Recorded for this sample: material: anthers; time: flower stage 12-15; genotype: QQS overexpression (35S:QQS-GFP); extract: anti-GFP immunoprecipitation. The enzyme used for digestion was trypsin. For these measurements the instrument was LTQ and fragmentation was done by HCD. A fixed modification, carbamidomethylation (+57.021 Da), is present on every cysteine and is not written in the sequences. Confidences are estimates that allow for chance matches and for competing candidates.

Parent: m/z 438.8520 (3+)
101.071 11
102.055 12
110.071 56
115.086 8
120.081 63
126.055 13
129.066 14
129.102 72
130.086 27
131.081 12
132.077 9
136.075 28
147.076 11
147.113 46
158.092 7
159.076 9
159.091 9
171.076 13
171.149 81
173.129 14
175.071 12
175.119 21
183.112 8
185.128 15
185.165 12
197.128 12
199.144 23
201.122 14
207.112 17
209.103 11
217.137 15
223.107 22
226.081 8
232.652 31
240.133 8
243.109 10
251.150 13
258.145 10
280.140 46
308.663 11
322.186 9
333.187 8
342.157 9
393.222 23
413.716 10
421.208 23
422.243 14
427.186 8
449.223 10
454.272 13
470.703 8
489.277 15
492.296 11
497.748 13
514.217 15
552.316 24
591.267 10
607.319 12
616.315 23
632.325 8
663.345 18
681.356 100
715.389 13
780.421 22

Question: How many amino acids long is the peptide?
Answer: The peptide is 11 residues long.

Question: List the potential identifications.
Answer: ESASSFDHCFK
Estimated confidence: 99%

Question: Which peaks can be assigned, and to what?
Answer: 102.055: a1, 110.071: Imm-H, 120.081: Imm-F, 129.102: y1-H2O, 130.086: y1-NH3, 147.113: y1, 427.186: y6^2+, 470.703: y7^2+, 514.217: y8^2+, 591.267: y4